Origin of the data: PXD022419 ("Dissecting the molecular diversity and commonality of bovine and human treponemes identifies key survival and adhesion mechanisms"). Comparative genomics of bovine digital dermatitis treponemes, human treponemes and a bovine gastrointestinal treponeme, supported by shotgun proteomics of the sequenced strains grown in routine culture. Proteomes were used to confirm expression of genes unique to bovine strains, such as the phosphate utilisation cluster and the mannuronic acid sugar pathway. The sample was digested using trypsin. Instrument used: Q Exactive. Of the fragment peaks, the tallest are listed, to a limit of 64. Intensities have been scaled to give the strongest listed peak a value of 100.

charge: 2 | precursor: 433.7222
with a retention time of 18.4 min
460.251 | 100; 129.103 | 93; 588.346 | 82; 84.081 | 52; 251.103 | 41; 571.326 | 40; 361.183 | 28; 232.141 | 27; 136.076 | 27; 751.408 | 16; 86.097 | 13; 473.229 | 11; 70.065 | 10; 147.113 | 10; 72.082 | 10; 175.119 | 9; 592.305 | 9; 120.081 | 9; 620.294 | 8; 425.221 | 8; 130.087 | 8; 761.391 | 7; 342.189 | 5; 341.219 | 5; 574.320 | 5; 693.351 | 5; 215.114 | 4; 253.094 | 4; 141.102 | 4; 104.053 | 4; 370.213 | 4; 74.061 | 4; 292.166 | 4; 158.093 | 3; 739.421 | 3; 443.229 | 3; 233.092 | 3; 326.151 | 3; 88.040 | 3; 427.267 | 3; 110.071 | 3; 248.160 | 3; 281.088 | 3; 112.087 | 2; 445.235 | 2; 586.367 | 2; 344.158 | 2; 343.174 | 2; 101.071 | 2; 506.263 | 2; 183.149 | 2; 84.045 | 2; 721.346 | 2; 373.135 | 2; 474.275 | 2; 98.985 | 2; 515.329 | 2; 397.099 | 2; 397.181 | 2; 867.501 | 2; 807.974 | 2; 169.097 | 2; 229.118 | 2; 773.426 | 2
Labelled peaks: 175.119 [y1 +R]; 232.141 [y2 +G]; 361.183 [y3 +E]; 460.251 [y4 +V]; 588.346 [y5 +K]; 751.408 [y6 +Y]; 506.263 [b4]; 158.093 [y1-NH3]; 215.114 [y2-NH3]; 343.174 [y3-H2O]; 344.158 [y3-NH3]; 443.229 [y4-NH3]; 88.040 [a1]; 251.103 [a2]; 229.118 [int. VE]; 292.166 [int. YK]; 72.082 [imm. V]; 84.045 [imm. E-H2O]; 84.081 [imm. K-NH3]; 112.087 [imm. R-NH3]; 136.076 [imm. Y]
Best hit: DYKVEGR
Estimated confidence: very high
Modified residues: none | Calculated monoisotopic mass: 865.4294 Da | Error: +0.5 ppm | Intensity explained: 57% | Backbone bonds with an ion: 6 of 6 | Observed mass: 865.430 Da | Residues the ladder does not order: none
Apparently also in the isolation window: RGQMFTK/2 at m/z 434.23, with 147.113 [y1]; 248.160 [y2]; 342.189 [b3]; 473.229 [b4]; 620.294 [b5]; 721.346 [b6]